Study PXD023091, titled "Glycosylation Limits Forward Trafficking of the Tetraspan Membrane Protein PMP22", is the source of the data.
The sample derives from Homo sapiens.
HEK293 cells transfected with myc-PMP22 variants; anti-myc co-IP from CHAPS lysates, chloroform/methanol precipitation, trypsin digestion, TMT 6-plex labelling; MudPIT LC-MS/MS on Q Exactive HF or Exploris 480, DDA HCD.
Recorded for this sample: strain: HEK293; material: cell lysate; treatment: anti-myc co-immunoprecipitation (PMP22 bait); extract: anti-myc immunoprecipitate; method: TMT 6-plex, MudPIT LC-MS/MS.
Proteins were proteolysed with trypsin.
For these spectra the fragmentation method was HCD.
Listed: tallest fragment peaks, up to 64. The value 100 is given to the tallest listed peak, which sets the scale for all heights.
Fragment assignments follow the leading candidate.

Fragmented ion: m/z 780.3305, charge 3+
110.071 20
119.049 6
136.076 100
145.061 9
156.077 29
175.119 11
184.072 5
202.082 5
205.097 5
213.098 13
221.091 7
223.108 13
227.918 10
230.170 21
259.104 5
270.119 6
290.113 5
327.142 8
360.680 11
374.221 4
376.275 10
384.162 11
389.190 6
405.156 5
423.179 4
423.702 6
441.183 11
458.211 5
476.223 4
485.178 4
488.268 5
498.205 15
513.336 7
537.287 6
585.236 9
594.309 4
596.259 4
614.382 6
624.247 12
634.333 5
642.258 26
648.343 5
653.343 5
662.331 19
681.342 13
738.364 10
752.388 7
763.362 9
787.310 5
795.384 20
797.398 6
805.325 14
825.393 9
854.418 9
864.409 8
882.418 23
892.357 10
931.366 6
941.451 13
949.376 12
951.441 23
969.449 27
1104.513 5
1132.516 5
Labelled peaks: 110.071 -> H immonium, 136.076 -> Y immonium, 145.061 -> int(GS), 156.077 -> y1, 184.072 -> int(GSG-H2O), 202.082 -> int(GSG), 213.098 -> y2, 221.091 -> int(YG), 230.170 -> tag ion, 259.104 -> int(GSGG), 270.119 -> y3, 327.142 -> y4, 374.221 -> b2, 384.162 -> y5, 441.183 -> y6, 498.205 -> y7, 537.287 -> b3, 585.236 -> y8, 594.309 -> b4, 624.247 -> y9-H2O, 642.258 -> y9, 653.343 -> a5, 681.342 -> b5, 738.364 -> b6, 787.310 -> y10-H2O, 795.384 -> b7, 805.325 -> y10, 854.418 -> a8, 864.409 -> b8-H2O, 882.418 -> b8, 892.357 -> y11, 931.366 -> y12-H2O, 941.451 -> a9, 949.376 -> y12, 951.441 -> b9-H2O, 969.449 -> b9, 1104.513 -> a10, 1132.516 -> b10
Assignment: [TMT6plex]-GSYGSGGSSYGSGGGSYGSGGGGGGH [confident, 99%]
Formula: C92[13C]4H136N29[15N]O39; Mass error: +0.5 ppm; Matched intensity: 74%; Bonds covered: 21 of 25; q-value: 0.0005; Protein: Keratin, type II cytoskeletal 1 (KRT1, P04264); Position in protein: 550-575; Protein's organism: Homo sapiens; Neutral mass: 2337.970 Da; Cleavage: one end was not made by the enzyme